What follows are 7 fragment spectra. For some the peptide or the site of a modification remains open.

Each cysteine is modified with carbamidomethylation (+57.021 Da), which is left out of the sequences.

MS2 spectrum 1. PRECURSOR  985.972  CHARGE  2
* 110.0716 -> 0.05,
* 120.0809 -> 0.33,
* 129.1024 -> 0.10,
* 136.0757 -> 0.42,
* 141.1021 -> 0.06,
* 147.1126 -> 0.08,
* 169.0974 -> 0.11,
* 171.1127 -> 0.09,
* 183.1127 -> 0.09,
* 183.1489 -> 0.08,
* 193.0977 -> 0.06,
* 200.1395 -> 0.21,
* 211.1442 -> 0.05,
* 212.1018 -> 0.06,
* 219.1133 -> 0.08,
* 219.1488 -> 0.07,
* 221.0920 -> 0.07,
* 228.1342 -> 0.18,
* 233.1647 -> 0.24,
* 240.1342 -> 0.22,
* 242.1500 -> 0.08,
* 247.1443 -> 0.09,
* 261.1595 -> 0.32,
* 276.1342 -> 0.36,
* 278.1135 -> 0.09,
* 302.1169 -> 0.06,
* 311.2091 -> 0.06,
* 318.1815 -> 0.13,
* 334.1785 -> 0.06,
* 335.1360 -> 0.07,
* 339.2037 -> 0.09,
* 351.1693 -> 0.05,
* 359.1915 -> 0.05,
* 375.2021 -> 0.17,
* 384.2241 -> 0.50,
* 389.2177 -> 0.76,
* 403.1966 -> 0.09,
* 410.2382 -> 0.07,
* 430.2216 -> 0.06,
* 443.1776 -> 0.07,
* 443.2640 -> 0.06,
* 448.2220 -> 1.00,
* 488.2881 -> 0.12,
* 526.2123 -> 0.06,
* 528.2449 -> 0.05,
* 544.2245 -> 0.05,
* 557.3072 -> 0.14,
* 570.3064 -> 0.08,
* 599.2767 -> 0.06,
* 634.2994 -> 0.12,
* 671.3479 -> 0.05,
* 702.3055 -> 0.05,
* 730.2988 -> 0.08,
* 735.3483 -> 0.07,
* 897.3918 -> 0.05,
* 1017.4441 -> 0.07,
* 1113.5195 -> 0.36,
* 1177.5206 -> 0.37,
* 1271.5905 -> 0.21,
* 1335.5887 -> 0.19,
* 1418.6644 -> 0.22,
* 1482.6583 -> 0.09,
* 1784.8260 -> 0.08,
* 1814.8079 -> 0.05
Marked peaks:
* 147.1126 = y1
* 351.1693 = y3
* 448.2220 = y4
* 634.2994 = y5
* 735.3483 = y6
* 1177.5206 = y10
* 1335.5887 = y12
* 1482.6583 = y13
* 261.1595 = b2
* 389.2177 = b3
* 488.2881 = b4
* 129.1024 = y1-H2O
* 384.2241 = y4-CH4SO
* 570.3064 = y5-CH4SO
* 671.3479 = y6-CH4SO
* 1113.5195 = y10-CH4SO
* 1271.5905 = y12-CH4SO
* 1418.6644 = y13-CH4SO
* 233.1647 = a2
* 302.1169 = internal PGM[Oxidation]
* 375.2021 = internal FQV
* 403.1966 = internal FGTP
* 443.1776 = internal PSEE
* 544.2245 = internal PSEET
* 730.2988 = internal PSEETW
* 120.0809 = imm. F
Candidates, best first:
- IFQVFGTPSEETWPGM[Oxidation]K at M+1, 95%
Share of listed intensity explained: 60%; Cleavages seen: 10 of 16

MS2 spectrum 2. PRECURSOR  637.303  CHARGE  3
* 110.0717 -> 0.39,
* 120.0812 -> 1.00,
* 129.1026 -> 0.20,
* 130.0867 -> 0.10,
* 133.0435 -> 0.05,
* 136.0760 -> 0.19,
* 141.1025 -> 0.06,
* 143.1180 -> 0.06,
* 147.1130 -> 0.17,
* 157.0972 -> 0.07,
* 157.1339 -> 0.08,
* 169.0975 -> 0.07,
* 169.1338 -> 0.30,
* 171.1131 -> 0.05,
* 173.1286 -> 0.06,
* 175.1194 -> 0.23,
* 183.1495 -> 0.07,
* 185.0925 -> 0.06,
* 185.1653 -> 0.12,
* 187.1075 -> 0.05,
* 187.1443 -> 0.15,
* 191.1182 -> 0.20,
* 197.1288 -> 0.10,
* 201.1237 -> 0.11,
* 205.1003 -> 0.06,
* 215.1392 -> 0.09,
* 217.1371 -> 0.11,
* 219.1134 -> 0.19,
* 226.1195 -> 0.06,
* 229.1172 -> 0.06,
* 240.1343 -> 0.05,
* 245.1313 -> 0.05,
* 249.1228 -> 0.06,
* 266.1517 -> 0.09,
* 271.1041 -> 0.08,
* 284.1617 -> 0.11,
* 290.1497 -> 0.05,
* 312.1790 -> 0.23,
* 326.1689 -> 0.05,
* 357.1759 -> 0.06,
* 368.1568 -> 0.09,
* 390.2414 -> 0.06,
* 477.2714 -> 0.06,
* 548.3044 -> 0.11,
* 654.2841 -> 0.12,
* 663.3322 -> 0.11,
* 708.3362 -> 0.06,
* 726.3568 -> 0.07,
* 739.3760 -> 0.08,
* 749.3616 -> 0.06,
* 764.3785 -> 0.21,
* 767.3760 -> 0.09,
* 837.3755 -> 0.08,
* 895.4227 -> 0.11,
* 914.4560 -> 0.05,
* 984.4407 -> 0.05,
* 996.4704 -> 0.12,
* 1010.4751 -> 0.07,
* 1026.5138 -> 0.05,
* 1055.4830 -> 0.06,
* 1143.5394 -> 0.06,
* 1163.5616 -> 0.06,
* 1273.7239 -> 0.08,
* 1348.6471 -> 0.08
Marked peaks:
* 147.1130 = y1
* 390.2414 = y4
* 477.2714 = y5
* 548.3044 = y6
* 663.3322 = y7
* 764.3785 = y8
* 895.4227 = y9
* 996.4704 = y10
* 1143.5394 = y11
* 187.1075 = b2
* 654.2841 = b6
* 767.3760 = b7
* 129.1026 = y1-H2O
* 130.0867 = y1-NH3
* 169.0975 = b2-H2O
* 749.3616 = b7-H2O
* 739.3760 = a7
* 110.0717 = imm. H
* 120.0812 = imm. F
Candidates, best first:
- VSHNN[Deamidated]TIFTMTDASGSVK, 50%
- VSHN[Deamidated]NTIFTMTDASGSVK, 45%

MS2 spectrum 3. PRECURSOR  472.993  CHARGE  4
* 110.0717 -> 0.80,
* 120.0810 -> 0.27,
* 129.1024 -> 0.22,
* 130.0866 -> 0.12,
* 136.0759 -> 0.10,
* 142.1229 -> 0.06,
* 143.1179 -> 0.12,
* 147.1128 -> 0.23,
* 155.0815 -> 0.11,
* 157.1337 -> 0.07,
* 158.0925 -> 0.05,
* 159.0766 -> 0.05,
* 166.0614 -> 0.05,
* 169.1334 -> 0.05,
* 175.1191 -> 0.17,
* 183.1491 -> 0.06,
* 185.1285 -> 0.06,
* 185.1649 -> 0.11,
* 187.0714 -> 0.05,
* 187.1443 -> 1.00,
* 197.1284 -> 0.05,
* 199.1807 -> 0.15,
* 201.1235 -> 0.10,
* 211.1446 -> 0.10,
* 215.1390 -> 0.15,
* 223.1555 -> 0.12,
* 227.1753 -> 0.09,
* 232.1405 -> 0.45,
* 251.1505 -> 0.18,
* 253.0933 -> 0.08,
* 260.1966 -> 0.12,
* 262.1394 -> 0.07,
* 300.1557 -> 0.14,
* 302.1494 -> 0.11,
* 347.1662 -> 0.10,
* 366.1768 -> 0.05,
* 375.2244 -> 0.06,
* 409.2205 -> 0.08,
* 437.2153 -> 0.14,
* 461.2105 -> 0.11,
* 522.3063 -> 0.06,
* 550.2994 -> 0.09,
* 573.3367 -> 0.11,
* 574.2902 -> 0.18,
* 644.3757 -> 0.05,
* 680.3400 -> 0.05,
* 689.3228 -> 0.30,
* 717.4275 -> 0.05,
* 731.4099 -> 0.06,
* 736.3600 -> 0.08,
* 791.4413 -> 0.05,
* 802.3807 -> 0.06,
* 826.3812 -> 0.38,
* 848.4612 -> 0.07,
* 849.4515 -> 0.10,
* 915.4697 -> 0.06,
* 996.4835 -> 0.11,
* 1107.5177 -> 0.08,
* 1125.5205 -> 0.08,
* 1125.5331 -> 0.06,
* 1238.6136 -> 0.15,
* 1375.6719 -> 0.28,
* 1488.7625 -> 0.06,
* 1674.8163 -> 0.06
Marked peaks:
* 175.1191 = y1
* 232.1405 = y2
* 347.1662 = y3
* 461.2105 = y4
* 574.2902 = y5
* 689.3228 = y6
* 826.3812 = y7
* 996.4835 = y9
* 1125.5331 = y10
* 1238.6136 = y11
* 1375.6719 = y12
* 1488.7625 = y13
* 1674.8163 = y15
* 215.1390 = b2
* 158.0925 = y1-NH3
* 1107.5177 = y10-H2O
* 736.3600 = y13-NH3++
* 197.1284 = b2-H2O
* 187.1443 = a2
* 157.1337 = internal LA-CO
* 159.0766 = internal AD-CO
* 185.1285 = internal LA
* 187.0714 = internal AD
* 223.1555 = internal LH-CO
* 251.1505 = internal LH
* 253.0933 = internal HD
* 300.1557 = internal LAD
* 366.1768 = internal DLH
* 437.2153 = internal ADLH
* 110.0717 = imm. H
Candidates, best first:
- TLADLHIEGIHDLNN[Deamidated]GR, 99%
Share of listed intensity explained: 63%; Cleavages seen: 13 of 16

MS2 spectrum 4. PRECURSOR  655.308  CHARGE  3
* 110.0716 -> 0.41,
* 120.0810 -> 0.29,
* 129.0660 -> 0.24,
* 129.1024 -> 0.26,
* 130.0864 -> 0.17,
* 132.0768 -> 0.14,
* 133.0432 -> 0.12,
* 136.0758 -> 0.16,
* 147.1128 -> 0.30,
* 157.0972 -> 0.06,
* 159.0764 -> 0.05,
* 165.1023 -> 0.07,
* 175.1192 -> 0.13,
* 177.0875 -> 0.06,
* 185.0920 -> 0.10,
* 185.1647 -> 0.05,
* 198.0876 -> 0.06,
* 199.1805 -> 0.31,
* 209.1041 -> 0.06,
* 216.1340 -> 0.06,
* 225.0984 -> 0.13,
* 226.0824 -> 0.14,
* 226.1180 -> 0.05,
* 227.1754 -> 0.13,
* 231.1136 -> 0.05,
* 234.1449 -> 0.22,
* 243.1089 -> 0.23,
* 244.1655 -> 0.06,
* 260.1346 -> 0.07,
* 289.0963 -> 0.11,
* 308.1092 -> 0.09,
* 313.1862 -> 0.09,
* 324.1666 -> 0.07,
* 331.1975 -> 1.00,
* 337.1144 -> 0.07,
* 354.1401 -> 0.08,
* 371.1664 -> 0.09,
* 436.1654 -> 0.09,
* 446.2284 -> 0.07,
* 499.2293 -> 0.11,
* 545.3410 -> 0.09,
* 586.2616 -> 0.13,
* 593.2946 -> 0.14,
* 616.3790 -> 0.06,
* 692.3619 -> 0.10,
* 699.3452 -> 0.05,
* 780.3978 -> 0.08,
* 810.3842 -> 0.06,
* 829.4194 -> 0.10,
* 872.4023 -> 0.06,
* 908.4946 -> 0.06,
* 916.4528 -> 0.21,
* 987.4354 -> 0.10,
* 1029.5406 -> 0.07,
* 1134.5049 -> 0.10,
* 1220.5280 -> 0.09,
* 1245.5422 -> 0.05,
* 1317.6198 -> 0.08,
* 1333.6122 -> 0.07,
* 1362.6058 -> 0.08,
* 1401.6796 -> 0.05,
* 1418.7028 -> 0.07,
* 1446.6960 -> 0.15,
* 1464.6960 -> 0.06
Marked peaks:
* 147.1128 = y1
* 234.1449 = y2
* 331.1975 = y3
* 446.2284 = y4
* 593.2946 = y5
* 692.3619 = y6
* 829.4194 = y7
* 916.4528 = y8
* 1029.5406 = y9
* 1317.6198 = y11
* 1464.6960 = y12
* 129.0660 = b2
* 243.1089 = b3
* 371.1664 = b4
* 499.2293 = b5
* 1134.5049 = b10
* 129.1024 = y1-H2O
* 130.0864 = y1-NH3
* 216.1340 = y2-H2O
* 313.1862 = y3-H2O
* 157.0972 = y3-H2O++
* 1446.6960 = y12-H2O
* 225.0984 = b3-H2O
* 226.0824 = b3-NH3
* 354.1401 = b4-NH3
* 185.0920 = internal PS
* 289.0963 = internal CQ
* 308.1092 = internal FC
* 324.1666 = internal SHV
* 436.1654 = internal QFC
* 110.0716 = imm. H
* 120.0810 = imm. F
* 133.0432 = imm. C(cam)
Candidates, best first:
- GANQQFCQISHVFDPSK at M+1, 99%
Share of listed intensity explained: 68%; Cleavages seen: 14 of 16

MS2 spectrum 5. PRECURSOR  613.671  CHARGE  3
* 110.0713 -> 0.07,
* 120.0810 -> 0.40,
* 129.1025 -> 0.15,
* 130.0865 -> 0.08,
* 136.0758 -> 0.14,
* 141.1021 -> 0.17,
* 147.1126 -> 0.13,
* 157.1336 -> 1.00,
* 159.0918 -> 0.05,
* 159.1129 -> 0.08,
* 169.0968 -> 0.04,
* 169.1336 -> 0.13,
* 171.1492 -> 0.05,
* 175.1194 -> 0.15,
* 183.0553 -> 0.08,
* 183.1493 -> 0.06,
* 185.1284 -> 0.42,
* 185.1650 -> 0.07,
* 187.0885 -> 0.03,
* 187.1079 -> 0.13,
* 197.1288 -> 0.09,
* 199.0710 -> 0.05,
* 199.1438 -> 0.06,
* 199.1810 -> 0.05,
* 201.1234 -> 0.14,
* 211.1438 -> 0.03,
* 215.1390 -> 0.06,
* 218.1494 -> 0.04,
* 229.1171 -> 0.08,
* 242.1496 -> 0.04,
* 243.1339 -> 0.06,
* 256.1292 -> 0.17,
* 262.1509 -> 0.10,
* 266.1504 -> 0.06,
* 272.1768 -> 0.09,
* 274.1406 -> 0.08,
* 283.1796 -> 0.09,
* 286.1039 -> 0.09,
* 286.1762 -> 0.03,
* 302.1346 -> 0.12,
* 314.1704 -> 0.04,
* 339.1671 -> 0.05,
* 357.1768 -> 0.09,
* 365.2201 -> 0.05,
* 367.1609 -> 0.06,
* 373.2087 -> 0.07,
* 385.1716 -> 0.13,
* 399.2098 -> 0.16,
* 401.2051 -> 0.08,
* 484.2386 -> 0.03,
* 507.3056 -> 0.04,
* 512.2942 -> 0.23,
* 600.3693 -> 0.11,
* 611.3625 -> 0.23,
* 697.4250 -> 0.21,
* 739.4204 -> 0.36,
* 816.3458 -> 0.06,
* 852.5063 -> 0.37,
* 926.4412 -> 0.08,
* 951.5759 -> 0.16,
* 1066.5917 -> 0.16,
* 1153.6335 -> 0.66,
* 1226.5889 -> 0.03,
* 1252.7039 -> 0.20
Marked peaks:
* 175.1194 = y1
* 262.1509 = y2
* 399.2098 = y3
* 512.2942 = y4
* 611.3625 = y5
* 739.4204 = y6
* 852.5063 = y7
* 951.5759 = y8
* 1066.5917 = y9
* 1153.6335 = y10
* 1252.7039 = y11
* 185.1284 = b2
* 314.1704 = b3
* 401.2051 = b4
* 157.1336 = a2
* 286.1762 = a3
* 373.2087 = a4
* 159.1129 = internal SV-CO
* 169.0968 = internal SV-H2O
* 171.1492 = internal VV-CO
* 187.1079 = internal SV
* 199.1438 = internal VV
* 215.1390 = internal LE-CO
* 242.1496 = internal IQ
* 243.1339 = internal LE
* 256.1292 = internal SSV-H2O
* 274.1406 = internal SSV
* 302.1346 = internal VSD
* 110.0713 = imm. H
Candidates, best first:
- ALESSVVSDVIQVLHSR, 99%
Share of listed intensity explained: 62%; Cleavages seen: 14 of 16; Termini: one end was not made by the enzyme

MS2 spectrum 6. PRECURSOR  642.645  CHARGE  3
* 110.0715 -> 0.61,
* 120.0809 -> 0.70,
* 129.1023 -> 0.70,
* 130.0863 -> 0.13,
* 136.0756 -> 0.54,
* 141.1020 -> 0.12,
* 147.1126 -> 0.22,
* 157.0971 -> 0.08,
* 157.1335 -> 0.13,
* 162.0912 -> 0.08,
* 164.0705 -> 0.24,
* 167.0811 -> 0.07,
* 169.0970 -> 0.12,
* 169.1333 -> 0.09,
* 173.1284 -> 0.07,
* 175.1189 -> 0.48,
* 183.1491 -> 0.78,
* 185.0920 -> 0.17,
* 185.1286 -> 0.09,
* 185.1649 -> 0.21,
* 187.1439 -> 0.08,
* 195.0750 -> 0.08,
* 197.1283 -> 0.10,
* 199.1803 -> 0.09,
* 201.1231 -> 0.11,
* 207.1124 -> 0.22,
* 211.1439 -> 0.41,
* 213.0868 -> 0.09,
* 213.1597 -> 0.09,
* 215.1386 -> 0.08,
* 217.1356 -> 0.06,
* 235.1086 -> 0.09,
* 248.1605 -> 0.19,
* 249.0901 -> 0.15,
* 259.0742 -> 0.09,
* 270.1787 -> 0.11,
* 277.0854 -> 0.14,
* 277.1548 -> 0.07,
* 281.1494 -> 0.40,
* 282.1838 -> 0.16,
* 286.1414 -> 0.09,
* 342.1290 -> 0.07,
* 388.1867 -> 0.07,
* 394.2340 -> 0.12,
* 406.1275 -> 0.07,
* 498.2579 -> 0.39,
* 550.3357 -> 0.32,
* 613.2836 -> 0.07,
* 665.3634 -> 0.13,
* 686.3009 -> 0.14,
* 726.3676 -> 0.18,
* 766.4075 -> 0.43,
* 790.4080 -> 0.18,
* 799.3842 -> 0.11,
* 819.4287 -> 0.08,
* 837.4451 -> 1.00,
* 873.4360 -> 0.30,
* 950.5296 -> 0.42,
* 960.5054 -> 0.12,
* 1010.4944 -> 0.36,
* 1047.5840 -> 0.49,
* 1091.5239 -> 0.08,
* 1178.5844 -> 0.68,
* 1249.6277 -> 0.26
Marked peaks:
* 175.1189 = y1
* 498.2579 = y3
* 613.2836 = y4
* 726.3676 = y5
* 873.4360 = y6
* 1010.4944 = y7
* 1178.5844 = y9
* 1249.6277 = y10
* 277.0854 = b2
* 406.1275 = b3
* 213.0868 = b2-CH4SO
* 259.0742 = b2-H2O
* 342.1290 = b3-CH4SO
* 249.0901 = a2
* 270.1787 = internal GVL
* 286.1414 = internal EGV
* 110.0715 = imm. H
* 120.0809 = imm. F
Candidates, best first:
- M[Oxidation]EEGVLAPAHFLDHWR at M+2, 99%
Share of listed intensity explained: 33%; Cleavages seen: 10 of 15

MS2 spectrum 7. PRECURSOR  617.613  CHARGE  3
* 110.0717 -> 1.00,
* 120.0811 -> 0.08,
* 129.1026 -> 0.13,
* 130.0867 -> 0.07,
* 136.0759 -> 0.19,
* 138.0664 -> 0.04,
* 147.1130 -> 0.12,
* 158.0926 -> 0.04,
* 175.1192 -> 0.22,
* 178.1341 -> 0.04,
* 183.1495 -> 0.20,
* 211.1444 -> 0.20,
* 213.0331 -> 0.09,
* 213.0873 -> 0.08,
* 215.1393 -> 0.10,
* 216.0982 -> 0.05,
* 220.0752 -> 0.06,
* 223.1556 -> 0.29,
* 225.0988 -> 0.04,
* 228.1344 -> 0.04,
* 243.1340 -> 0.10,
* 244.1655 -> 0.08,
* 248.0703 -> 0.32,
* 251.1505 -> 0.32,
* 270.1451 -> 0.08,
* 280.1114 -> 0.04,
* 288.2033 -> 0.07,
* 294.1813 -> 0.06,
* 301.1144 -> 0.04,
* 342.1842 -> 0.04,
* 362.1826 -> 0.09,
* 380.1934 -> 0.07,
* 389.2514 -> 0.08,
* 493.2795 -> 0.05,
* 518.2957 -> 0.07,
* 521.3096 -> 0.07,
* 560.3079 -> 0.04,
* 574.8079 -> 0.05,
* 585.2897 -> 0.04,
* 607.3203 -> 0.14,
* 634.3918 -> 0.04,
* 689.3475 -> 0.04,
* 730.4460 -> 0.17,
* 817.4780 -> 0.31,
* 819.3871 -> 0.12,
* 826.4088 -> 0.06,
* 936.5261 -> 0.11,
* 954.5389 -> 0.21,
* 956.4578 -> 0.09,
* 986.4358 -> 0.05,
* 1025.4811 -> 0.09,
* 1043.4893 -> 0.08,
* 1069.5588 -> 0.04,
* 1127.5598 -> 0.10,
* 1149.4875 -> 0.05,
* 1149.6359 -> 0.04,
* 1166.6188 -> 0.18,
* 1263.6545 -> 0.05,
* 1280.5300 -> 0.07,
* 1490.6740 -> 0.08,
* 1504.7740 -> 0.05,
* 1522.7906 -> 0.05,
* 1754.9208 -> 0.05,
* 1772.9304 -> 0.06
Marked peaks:
* 147.1130 = y1
* 560.3079 = y5
* 689.3475 = y6
* 826.4088 = y7
* 986.4358 = y8
* 1149.4875 = y9
* 1280.5300 = y10
* 1490.6740 = y12
* 248.0703 = b2
* 129.1026 = y1-H2O
* 130.0867 = y1-NH3
* 220.0752 = a2
* 301.1144 = internal GDQ
* 342.1842 = internal PLM
* 110.0717 = imm. H
* 136.0759 = imm. Y
Candidates, best first:
- SCIPLMYCHEGDQIK, 99%
Share of listed intensity explained: 33%; Cleavages seen: 9 of 14; Termini: one end was not made by the enzyme

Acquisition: Species in the dataset: Spodoptera frugiperda and Trichoplusia ni. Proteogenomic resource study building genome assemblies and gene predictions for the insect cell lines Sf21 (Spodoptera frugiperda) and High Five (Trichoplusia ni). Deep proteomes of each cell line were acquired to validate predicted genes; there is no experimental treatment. Protein digestion was performed with trypsin. Where isotope peaks gave a fragment's charge, it was converted to its singly charged m/z.